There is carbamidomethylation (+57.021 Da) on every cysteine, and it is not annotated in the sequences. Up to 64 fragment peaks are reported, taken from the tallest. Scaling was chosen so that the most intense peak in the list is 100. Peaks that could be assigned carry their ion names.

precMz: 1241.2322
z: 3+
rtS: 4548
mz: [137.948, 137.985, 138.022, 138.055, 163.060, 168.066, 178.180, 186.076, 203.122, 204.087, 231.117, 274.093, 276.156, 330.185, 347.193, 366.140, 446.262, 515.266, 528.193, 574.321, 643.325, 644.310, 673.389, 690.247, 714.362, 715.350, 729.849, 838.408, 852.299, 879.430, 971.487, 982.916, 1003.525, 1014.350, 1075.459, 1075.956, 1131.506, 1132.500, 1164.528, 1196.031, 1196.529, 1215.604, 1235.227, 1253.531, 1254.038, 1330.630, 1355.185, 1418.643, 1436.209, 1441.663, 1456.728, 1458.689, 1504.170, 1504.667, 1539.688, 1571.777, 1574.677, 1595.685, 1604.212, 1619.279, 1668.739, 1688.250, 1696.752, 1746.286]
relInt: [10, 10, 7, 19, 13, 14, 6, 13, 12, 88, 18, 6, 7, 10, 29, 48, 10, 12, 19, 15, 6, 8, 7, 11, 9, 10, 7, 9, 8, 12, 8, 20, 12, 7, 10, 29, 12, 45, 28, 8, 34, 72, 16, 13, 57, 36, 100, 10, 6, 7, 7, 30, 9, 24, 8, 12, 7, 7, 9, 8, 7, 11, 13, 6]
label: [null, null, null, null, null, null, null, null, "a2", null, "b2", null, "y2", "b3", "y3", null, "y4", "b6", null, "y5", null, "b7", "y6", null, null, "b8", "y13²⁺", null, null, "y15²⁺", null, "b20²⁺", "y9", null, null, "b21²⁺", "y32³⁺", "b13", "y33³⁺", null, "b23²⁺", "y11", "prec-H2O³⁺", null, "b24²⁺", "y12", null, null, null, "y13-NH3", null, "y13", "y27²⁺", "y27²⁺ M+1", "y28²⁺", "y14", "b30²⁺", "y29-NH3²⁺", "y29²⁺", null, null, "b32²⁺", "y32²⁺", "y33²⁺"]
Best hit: MVVGGAQ[Deamidated]AGDSGTYHCTAAEWIQDPDGSWVQVAEK
Certainty: 0.75

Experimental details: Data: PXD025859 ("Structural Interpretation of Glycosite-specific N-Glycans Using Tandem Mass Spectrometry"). Protein digestion was performed with trypsin. The spectra come from Orbitrap Fusion Lumos, and fragmentation was by HCD.